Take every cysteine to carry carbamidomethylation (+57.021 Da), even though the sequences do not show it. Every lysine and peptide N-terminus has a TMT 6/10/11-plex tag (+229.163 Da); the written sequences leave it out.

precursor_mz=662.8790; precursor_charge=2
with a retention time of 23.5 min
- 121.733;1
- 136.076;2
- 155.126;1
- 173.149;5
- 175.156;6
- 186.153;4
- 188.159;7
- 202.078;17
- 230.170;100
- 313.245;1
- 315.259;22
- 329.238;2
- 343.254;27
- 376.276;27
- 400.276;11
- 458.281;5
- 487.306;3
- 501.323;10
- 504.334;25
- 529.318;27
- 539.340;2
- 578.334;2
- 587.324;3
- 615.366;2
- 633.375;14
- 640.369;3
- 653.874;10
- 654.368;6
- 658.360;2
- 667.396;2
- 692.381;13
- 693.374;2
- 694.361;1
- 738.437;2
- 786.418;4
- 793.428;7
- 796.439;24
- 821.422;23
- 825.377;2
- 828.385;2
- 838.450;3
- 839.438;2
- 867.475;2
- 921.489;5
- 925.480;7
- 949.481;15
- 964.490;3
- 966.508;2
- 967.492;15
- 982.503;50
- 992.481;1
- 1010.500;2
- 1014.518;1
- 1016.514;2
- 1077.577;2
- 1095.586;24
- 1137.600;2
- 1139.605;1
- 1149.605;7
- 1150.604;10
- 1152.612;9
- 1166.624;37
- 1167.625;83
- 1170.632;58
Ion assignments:
  376.276 y1
  504.334 y2
  633.375 y3
  796.439 y4
  925.480 y5
  982.503 y6
  343.254 b1
  400.276 b2
  529.318 b3
  692.381 b4
  821.422 b5
  949.481 b6
  487.306 y2-NH3
  615.366 y3-H2O
  964.490 y6-H2O
  315.259 a1
  501.323 a3
  793.428 a5
  921.489 a6
  653.874 parent-H2O²⁺
  654.368 parent-NH3²⁺
  136.076 imm. Y
  230.170 tag ion
ID: LGEYEQK
ID confidence: secure, 99%
Next best: none found
Modified residues: only the fixed ones
Elemental formula: C54[13C]8H99N11[15N]2O18
Mass error: -0.4 ppm
Share of listed intensity explained: 56%
Bonds covered: 6 of 6
Neutral mass: 1323.743 Da

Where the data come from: The sample originates from Chryseobacterium sp. P567. Conditions of this sample: strain: WX1; material: cells; time: 24 h; medium: doxycycline degradation medium. Enzymatic digestion was performed using trypsin. How were the spectra acquired? On Orbitrap Exploris 480, using HCD.